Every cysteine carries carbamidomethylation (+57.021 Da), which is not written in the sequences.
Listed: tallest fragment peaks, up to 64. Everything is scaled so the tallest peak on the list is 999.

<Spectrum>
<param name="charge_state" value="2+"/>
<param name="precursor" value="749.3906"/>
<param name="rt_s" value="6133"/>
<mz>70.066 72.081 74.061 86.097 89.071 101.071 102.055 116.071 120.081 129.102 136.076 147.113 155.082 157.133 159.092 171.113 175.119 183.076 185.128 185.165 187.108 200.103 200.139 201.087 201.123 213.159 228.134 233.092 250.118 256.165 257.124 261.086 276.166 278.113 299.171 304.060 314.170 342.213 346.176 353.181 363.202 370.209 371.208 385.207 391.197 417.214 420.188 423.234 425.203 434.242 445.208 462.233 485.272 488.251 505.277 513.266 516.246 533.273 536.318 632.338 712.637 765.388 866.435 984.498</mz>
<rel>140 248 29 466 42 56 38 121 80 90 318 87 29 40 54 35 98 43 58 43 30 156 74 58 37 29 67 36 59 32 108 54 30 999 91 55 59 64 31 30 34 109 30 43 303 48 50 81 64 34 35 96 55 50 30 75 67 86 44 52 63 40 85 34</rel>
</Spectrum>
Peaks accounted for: 72.081: Imm-V; 74.061: Imm-T; 86.097: Imm-L/I; 120.081: Imm-F; 136.076: Imm-Y; 157.133: internal IA-CO; 171.113: internal AV; 175.119: y1+; 185.128: internal IA; 200.139: internal NI-CO; 201.123: internal VT; 228.134: internal NI; 250.118: a2+; 256.165: internal IAA; 261.086: b2-NH3+; 276.166: y2+; 278.113: b2+; 299.171: internal NIA; 363.202: a3+; 370.209: internal NIAA; 391.197: b3+; 423.234: y3+; 434.242: a4+; 445.208: b4-NH3+; 462.233: b4+; 505.277: a5+; 516.246: b5-NH3+; 533.273: b5+; 536.318: y4+; 632.338: b6+; 765.388: y6+; 866.435: y7+
Best match: YNIAAVTNDIFTR
Certainty: 0.99
Lower-ranked matches: none close
Mods: none | Elemental formula: C67H104N18O21 | Monoisotopic mass: 1496.7623 Da | Backbone bonds with an ion: 10 of 12 | Protein match: Urease accessory protein 7 (URE7, J9VEN6) | Residues: 136-148 | Species: Cryptococcus neoformans | Order taken from the database: Y1-N2, N8-D9

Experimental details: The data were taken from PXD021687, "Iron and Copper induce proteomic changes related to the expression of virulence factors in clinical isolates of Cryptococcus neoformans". Organism of origin: Cryptococcus neoformans VNI. The sample: strain: clinical isolate 2807 (VNI); material: cytoplasmic protein extract of yeast cells; medium: minimal medium. The protease used was trypsin. Tandem mass spectra were obtained on Q Exactive HF.